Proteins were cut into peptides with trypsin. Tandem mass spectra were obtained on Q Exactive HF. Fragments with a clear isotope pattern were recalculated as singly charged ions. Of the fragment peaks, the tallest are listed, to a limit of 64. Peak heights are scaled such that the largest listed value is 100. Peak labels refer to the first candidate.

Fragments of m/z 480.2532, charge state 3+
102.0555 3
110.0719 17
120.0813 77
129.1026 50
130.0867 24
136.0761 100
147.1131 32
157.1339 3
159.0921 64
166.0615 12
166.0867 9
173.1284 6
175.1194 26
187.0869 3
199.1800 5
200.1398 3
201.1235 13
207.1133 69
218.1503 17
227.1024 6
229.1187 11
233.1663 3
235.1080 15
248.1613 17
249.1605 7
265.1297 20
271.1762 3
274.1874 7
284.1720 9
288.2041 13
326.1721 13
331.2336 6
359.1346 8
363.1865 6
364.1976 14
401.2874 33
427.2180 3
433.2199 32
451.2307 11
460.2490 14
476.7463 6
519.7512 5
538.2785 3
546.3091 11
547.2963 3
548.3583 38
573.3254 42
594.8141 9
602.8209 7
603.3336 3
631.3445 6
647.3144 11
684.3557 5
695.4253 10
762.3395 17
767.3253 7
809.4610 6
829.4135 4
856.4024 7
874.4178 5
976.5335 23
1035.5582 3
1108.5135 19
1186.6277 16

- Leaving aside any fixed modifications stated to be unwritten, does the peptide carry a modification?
  Yes - formylation on the N-terminus.

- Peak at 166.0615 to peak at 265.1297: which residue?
  The spacing of 99.0682 matches valine (V), whose residue mass is 99.0684.

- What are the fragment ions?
  147.1131 [y1]; 284.1720 [y2]; 207.1133 [y3++]; 647.3144 [y5]; 762.3395 [y6]; 538.2785 [y9++]; 166.0615 [b1]; 265.1297 [b2]; 364.1976 [b3]; 451.2307 [b4]; 129.1026 [y1-H2O]; 130.0867 [y1-NH3]; 433.2199 [b4-H2O]; 546.3091 [b5-H2O]; 102.0555 [imm. E]; 110.0719 [imm. H]; 120.0813 [imm. F]

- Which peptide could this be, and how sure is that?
  - (fo)-HVVSLLDSFEHK, very likely, 85%

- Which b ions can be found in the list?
  b1, b2, b3 and b4.

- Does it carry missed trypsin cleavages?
  None present.

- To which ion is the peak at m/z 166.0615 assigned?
  m/z 166.0615 is assigned as b1, that is, the first residue (H), charge 1+.